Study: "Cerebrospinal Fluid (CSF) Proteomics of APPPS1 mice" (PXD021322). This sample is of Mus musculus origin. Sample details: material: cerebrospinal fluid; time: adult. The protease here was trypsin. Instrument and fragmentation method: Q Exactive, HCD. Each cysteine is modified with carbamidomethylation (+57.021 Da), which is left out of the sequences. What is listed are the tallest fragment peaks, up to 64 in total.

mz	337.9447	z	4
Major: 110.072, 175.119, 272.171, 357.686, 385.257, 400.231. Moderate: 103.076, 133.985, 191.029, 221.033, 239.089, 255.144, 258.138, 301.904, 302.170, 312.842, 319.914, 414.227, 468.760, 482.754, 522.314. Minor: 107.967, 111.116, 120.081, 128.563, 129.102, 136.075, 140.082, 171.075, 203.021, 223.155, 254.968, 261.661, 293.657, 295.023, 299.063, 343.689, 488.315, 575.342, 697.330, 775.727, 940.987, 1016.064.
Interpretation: RRSDAQIHIPR [99%]
Modifications: none; Formula: C56H97N23O16; Matched intensity: 57%; Bonds covered: 7 of 10; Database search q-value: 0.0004; Protein's organism: Mus musculus; Observed mass: 1347.750 Da
Fragment annotation:
m/z 175.119: y_1
m/z 272.171: y_2
m/z 385.257: y_3
m/z 522.314: y_4
m/z 261.661: y_4²⁺
m/z 258.138: b_4²⁺
m/z 293.657: b_5²⁺
m/z 357.686: b_6²⁺
m/z 414.227: b_7²⁺
m/z 482.754: b_8²⁺
m/z 255.144: y_2-NH3
m/z 110.072: immonium H